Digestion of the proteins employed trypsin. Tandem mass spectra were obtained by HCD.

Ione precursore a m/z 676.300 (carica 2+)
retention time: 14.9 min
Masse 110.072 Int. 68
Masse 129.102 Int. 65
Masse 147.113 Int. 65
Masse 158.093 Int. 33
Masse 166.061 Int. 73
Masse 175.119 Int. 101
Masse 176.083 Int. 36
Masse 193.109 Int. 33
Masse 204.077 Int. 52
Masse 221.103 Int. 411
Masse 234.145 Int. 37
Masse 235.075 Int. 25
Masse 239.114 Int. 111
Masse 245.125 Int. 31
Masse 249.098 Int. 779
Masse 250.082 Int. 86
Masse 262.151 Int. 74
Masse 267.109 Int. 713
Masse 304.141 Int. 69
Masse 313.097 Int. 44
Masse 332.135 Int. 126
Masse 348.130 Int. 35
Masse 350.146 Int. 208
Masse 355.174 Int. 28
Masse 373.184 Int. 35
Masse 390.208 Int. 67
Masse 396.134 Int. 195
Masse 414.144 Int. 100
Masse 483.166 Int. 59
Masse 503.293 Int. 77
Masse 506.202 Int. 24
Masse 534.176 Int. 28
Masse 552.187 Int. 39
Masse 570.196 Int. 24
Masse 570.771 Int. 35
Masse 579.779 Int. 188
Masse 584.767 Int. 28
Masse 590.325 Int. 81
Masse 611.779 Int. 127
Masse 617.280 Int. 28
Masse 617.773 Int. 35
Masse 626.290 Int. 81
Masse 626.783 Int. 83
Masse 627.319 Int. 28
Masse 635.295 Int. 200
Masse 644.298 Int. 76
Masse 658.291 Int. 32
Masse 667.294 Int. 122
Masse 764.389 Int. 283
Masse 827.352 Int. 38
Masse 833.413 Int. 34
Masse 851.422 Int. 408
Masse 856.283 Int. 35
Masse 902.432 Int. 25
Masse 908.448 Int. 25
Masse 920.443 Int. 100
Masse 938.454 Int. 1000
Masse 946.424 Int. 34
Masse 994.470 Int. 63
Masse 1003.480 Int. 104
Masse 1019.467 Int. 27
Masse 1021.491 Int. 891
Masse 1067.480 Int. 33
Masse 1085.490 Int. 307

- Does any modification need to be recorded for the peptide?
  Yes: oxidation on M3.

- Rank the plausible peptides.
  EHM(ox)SSSSSLQSR [99%]

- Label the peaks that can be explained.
  y1 = 175.119, y2 = 262.151, y3 = 390.208, y4 = 503.293, y5 = 590.325, y7 = 764.389, y8 = 851.422, y9 = 938.454, y10 = 1085.490, y11++ = 611.779, b2 = 267.109, b3 = 414.144, y1-NH3 = 158.093, y2-NH3 = 245.125, y3-NH3 = 373.184, y8-H2O = 833.413, y9-H2O = 920.443, y10-CH4SO = 1021.491, y10-H2O = 1067.480, y11-CH4SO++ = 579.779, b2-H2O = 249.098, b3-CH4SO = 350.146, b3-H2O = 396.134, b4-H2O = 483.166, b5-H2O = 570.196, a2 = 239.114, precursor-CH4SO++ = 644.298, precursor-H2O++ = 667.294, internal M(ox)S = 235.075, Imm-H = 110.072

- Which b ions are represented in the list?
  b2 and b3.

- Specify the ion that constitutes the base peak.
  At m/z 938.454 the ion is y9, which denotes the last 9 residues (SSSSSLQSR), charge 1+.

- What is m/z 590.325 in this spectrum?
  m/z 590.325 = y5; the last 5 residues (SLQSR), charge 1+.

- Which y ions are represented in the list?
  y1, y2, y3, y4, y5, y7, y8, y9, y10 and y11.